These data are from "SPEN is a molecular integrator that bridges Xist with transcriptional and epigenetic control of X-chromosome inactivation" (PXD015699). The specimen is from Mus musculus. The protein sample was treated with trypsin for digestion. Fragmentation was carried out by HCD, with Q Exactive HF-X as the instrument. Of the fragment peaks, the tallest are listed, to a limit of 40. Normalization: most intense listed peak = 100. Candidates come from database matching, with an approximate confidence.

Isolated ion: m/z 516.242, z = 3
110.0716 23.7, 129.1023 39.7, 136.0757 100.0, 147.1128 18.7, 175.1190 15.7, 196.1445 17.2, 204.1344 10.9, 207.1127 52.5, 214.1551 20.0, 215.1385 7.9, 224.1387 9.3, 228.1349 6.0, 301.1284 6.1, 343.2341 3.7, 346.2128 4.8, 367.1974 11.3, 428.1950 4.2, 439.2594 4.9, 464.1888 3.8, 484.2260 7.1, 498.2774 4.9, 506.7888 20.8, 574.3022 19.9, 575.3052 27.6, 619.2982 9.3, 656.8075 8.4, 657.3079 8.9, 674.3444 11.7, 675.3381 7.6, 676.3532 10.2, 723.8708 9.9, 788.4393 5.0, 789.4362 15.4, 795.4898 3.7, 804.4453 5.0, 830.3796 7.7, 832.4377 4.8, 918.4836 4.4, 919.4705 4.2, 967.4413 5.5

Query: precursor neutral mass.
1545.704 Da, i.e. (m/z − 1.00728) × 3.

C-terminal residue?
That is lysine (K).

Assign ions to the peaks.
y1 +K (147.1128), y2 +G (204.1344), y3 +Y (367.1974), y6 +YYH (830.3796), y7 +H (967.4413), y7^2 (484.2260), y10^2 +PTF (656.8075), y1-H2O (129.1023), a2 (207.1127), internal HY (301.1284), internal HYY (464.1888), immonium H (110.0716), immonium Y (136.0757), y10^2 isotope (657.3079)

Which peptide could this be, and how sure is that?
#1 AYPTFHYYHYGK: 0.99

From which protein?
Protein disulfide-isomerase A5 (Pdia5, Q921X9), residues 470 to 481.